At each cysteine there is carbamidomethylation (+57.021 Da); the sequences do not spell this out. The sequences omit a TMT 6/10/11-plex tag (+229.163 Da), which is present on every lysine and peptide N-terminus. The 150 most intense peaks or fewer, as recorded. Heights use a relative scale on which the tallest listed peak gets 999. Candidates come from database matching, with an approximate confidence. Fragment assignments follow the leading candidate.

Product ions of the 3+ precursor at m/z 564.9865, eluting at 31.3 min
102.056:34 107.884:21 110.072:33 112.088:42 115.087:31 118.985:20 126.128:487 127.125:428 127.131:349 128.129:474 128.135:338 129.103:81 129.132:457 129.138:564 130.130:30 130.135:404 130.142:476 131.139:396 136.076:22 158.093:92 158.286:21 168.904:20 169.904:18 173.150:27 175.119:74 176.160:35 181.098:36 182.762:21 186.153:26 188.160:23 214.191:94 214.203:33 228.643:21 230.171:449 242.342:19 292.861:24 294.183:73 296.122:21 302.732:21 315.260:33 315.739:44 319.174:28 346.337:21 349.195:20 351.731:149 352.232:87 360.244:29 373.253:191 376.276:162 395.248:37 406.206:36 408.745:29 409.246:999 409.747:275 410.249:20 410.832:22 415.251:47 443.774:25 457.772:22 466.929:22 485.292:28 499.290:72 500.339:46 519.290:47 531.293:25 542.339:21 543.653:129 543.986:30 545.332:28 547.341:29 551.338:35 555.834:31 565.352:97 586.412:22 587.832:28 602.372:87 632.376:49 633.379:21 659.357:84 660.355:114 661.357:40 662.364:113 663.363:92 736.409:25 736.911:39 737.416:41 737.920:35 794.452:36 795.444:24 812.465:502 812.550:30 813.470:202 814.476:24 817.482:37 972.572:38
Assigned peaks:
* 175.119 = y1
* 319.174 = y3
* 406.206 = y4
* 519.290 = y5
* 632.376 = y6
* 351.731 = b2^2
* 817.482 = b3
* 409.246 = b3^2
* 457.772 = b4^2
* 531.293 = b5^2
* 587.832 = b6^2
* 158.093 = y1-17
* 812.465 = y8-64
* 543.653 = precursor-64^3
* 112.088 = Imm-R-17
* 230.171 = tag ion
* 126.128 = reporter ion
* 127.125 = reporter ion
* 127.131 = reporter ion
* 128.129 = reporter ion
* 128.135 = reporter ion
* 129.132 = reporter ion
* 129.138 = reporter ion
* 130.130 = reporter ion
* 130.135 = reporter ion
* 130.142 = reporter ion
* 131.139 = reporter ion
* 352.232 = b2^2 M+1
* 409.747 = b3^2 M+1
* 410.249 = b3^2 M+2
* 543.986 = precursor-64^3 M+1
* 633.379 = y6 M+1
* 813.470 = y8-64 M+1
* 814.476 = y8-64 M+2
Candidate: KDDPM[+15.9949]LLSSGR (almost certain, 99%)
Elemental formula: C66[13C]8H127N17[15N]2O23S
Matched intensity: 74%
From protein: Protein-L-isoaspartate(D-aspartate) O-methyltransferase (Pcmt1, P23506)
Stretches of unproven order: K1-D2, S9-G10

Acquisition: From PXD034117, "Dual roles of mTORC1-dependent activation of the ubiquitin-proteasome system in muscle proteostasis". The sample derives from Mus musculus. Gastrocnemius or tibialis anterior lysed in SDC, trypsin digested, TMT 10-plex labeled, high-pH fractionated into 12 fractions; nanoLC (EASY-nLC 1000, C18, 90 min gradient) on Q Exactive HF, HCD. Protease: trypsin. Spectrometer: Q Exactive HF.